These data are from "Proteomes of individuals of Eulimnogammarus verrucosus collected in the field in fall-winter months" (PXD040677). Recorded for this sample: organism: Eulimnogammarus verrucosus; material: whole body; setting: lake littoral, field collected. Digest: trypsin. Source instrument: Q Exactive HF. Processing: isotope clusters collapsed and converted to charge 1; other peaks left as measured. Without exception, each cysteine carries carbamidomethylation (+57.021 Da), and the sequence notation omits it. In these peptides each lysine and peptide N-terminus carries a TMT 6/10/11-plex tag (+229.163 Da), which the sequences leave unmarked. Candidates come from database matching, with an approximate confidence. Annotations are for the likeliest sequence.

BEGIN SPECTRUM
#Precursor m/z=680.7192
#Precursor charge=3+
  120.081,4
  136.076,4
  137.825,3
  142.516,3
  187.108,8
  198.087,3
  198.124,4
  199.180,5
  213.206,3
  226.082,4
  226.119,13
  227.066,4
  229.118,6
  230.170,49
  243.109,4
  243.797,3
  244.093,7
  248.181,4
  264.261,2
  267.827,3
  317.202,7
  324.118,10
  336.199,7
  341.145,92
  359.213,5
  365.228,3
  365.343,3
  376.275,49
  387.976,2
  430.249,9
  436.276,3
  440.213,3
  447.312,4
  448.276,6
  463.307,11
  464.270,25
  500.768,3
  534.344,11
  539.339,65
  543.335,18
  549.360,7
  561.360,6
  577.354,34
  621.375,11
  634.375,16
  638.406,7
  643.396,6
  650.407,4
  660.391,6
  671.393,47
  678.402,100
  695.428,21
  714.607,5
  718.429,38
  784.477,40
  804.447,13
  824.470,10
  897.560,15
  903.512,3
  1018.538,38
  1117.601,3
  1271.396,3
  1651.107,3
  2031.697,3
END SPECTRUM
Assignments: 678.402 -> b4 | 341.145 -> internal PQD | 539.339 -> y2 | 376.275 -> y1 | 230.170 -> cleaved tag | 1018.538 -> b7 | 577.354 -> b3 | 464.270 -> b2 | 695.428 -> y4 | 226.119 -> internal PQ | 621.375 -> y3-NH3 | 824.470 -> y5 | 549.360 -> a3 | 638.406 -> y3 | 317.202 -> b1 | 244.093 -> internal QD | 660.391 -> b4-H2O | 229.118 -> internal VE | 198.124 -> internal PQ-CO | 136.076 -> imm Y | 120.081 -> imm F | 650.407 -> a4 | 903.512 -> b6 | 440.213 -> internal PQDV | 436.276 -> a2 | 1117.601 -> b8
Top candidate: SFLTPQDVVEGVYK [secure]
Formula: C89[13C]8H152N18[15N]2O27
Error: +0.6 ppm
Explained intensity: 63%
Bonds covered: 12 of 13
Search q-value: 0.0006
Precursor neutral mass: 2039.136 Da
Residues the ladder does not order: P5-Q6